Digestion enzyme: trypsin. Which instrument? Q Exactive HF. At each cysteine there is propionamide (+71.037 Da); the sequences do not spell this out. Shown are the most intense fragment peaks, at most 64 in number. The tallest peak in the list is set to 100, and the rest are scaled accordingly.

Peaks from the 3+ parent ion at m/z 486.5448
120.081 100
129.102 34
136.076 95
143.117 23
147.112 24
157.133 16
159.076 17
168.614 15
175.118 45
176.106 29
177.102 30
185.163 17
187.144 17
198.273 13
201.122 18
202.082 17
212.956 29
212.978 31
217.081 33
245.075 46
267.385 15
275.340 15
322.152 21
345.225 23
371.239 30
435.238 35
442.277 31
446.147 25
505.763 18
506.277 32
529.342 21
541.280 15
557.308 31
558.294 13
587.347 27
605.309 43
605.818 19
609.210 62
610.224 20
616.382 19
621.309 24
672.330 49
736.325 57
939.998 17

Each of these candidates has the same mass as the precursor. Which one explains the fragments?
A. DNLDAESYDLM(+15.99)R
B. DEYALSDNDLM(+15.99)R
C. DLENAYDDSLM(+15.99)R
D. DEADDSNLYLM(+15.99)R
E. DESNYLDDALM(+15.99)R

The answer is E, DESNYLDDALM(+15.99)R.

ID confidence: 99%
Peak labels:
m/z 175.118: y1
m/z 322.152: y2
m/z 435.238: y3
m/z 506.277: y4
m/z 621.309: y5
m/z 736.325: y6
m/z 245.075: b2
m/z 446.147: b4
m/z 609.210: b5
m/z 371.239: y3-CH4SO
m/z 442.277: y4-CH4SO
m/z 672.330: y6-CH4SO
m/z 217.081: a2
m/z 136.076: imm(Y)